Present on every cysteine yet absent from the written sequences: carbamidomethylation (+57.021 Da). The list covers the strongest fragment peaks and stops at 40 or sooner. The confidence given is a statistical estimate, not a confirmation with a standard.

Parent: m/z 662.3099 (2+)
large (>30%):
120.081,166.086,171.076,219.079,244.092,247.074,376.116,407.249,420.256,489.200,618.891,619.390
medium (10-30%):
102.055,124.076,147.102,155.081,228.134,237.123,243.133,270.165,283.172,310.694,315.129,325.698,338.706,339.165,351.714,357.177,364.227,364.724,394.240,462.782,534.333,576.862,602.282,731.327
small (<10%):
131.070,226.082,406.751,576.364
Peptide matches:
* DMELIELNEAF - 99%
Modifications: none
Molecular formula: C58H90N12O21S
Calculated mass: 1322.6064 Da
Error: -0.9 ppm
Matched intensity: 58%
Bonds covered: 7 of 10
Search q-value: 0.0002
Measured neutral mass: 1322.605 Da
Peptide ends: one end was not made by the enzyme
Residues the ladder does not order: D1-M2, L7-E9
Assignments: 102.055 is imm(E), 120.081 is imm(F), 166.086 is y1, 219.079 is a2, 226.082 is internal NE-H2O, 228.134 is internal LN, 237.123 is y2, 243.133 is internal EL, 244.092 is internal NE, 247.074 is b2, 315.129 is internal NEA, 339.165 is internal ELN-H2O, 357.177 is internal ELN, 376.116 is b3, 489.200 is b4, 602.282 is b5, 731.327 is b6

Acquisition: Cleavage enzyme: trypsin. The spectra come from Q Exactive HF, and fragmentation was by HCD.